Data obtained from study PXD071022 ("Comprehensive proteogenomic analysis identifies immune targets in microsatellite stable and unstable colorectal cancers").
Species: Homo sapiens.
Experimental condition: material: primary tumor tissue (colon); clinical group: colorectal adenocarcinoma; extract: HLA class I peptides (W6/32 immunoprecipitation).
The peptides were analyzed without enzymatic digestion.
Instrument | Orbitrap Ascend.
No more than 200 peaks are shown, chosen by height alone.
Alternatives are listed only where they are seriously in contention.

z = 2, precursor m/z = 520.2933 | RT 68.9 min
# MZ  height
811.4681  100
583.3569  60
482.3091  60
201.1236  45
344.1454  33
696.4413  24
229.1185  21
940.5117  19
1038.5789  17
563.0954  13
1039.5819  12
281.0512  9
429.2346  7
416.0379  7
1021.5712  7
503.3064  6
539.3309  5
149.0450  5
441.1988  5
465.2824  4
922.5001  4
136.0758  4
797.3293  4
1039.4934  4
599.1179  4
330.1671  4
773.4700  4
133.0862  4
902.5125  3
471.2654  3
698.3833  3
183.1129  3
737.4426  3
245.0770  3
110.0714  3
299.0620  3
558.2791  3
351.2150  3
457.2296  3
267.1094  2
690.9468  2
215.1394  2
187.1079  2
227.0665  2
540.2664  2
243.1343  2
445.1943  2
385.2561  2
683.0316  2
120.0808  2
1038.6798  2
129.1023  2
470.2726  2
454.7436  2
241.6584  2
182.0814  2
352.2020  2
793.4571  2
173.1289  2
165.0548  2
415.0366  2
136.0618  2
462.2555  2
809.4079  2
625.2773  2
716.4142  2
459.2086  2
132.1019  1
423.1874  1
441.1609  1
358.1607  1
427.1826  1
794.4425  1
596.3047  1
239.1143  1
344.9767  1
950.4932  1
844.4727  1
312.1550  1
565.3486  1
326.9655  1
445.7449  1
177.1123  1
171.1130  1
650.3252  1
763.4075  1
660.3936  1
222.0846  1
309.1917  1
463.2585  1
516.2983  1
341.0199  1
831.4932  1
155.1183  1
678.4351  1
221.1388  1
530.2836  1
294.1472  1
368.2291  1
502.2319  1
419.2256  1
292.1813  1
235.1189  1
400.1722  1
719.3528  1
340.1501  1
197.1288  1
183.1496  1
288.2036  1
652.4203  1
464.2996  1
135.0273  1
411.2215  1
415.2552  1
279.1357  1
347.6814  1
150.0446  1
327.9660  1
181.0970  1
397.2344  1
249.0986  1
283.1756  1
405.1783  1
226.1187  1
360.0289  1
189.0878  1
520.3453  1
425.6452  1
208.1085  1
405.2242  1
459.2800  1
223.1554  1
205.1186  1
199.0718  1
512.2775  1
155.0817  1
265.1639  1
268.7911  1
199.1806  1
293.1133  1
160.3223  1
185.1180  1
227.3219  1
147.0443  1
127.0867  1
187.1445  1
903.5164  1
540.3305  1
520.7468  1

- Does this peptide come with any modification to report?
  No, none to report.

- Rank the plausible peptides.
  VEDITPPRL
Confidence: 99%

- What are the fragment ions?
  - y1, 132.1019
- int IT-28, 187.1445
- int IT-18, 197.1288
- a2, 201.1236
- int IT, 215.1394
- int ED-18, 227.0665
- b2, 229.1185
- y4^2, 241.6584
- int ED, 245.0770
- y5-18^2, 283.1756
- y2, 288.2036
- y5^2, 292.1813
- int DIT-18, 312.1550
- int DIT, 330.1671
- int EDI-18, 340.1501
- b3, 344.1454
- int PPR, 351.2150
- int EDI, 358.1607
- y3-17, 368.2291
- y3, 385.2561
- y7-18^2, 397.2344
- a4, 429.2346
- b8-18^2, 445.7449
- b8^2, 454.7436
- b4, 457.2296
- int EDIT, 459.2086
- y4-18, 464.2996
- y4-17, 465.2824
- y4, 482.3091
- a5, 530.2836
- b5-18, 540.2664
- b5, 558.2791
- y5-18, 565.3486
- y5, 583.3569
- y6-18, 678.4351
- y6, 696.4413
- y7-18, 793.4571
- y7-17, 794.4425
- y7, 811.4681
- y8-18, 922.5001
- y8, 940.5117
- prec, 1039.5819

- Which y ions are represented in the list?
  y1, y2, y3, y4, y5, y6, y7 and y8.